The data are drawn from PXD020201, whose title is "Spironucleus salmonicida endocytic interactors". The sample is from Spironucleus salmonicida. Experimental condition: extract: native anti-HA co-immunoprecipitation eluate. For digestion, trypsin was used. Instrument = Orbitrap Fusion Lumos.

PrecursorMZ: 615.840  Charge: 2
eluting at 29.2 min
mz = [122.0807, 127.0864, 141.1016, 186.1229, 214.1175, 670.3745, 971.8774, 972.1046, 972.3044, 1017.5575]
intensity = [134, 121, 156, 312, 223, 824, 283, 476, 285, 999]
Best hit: NVSFIPSIEPK
Est. probability: 60%
Alternatives: none found
Precursor neutral mass: 1229.665 Da
Peaks accounted for: 186.1229 (a_2); 214.1175 (b_2); 670.3745 (y_6); 1017.5575 (y_9)